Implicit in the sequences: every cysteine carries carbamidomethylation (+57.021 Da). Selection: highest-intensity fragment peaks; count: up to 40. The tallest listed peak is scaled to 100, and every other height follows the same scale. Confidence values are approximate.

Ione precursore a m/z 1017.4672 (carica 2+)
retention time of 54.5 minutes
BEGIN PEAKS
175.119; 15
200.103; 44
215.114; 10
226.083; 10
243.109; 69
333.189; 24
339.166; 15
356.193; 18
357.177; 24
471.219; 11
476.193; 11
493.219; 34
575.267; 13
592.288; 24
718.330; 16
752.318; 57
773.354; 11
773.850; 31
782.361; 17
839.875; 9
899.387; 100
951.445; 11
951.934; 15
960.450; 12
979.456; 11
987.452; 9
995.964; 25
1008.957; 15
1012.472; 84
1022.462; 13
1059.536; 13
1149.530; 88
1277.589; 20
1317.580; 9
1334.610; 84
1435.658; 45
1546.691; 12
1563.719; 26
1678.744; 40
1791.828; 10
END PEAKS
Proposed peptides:
1. (+43.01)-AQLDQTGQHLFCVCGTR, probability 99%
Mods: carbamylation on the N-terminus
Calculated monoisotopic mass: 2032.9207 Da
Cleavages seen: 15 of 16
From protein: Transducin beta-like protein 3 (TBL3, Q12788)
Precursor neutral mass: 2032.920 Da
Annotation:
BEGIN PEAKS
175.119; 15 = y1
200.103; 44 = ?
215.114; 10 = a2
226.083; 10 = b2-NH3
243.109; 69 = b2
333.189; 24 = y3
339.166; 15 = b3-NH3
356.193; 18 = b3
357.177; 24 = int. QLD
471.219; 11 = b4
476.193; 11 = y4-NH3
493.219; 34 = y4
575.267; 13 = y9^2+
592.288; 24 = y5
718.330; 16 = y12^2+
752.318; 57 = y6
773.354; 11 = y13-H2O^2+
773.850; 31 = y13-NH3^2+
782.361; 17 = y13^2+
839.875; 9 = y14^2+
899.387; 100 = y7
951.445; 11 = y16-H2O^2+
951.934; 15 = y16-NH3^2+
960.450; 12 = y16^2+
979.456; 11 = ?
987.452; 9 = ?
995.964; 25 = ?
1008.957; 15 = prec-NH3^2+
1012.472; 84 = y8
1022.462; 13 = b9
1059.536; 13 = ?
1149.530; 88 = y9
1277.589; 20 = y10
1317.580; 9 = y11-NH3
1334.610; 84 = y11
1435.658; 45 = y12
1546.691; 12 = y13-NH3
1563.719; 26 = y13
1678.744; 40 = y14
1791.828; 10 = y15
END PEAKS

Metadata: Sample organism: Homo sapiens. Recorded for this sample: clinical group: histologically normal; time: adult; material: CD4+ T cells; extract: basic reversed-phase peptide fractionation; method: basic reversed-phase fractionation, LTQ Orbitrap Elite; fraction: 24. Digest: trypsin. The fragmentation method was HCD.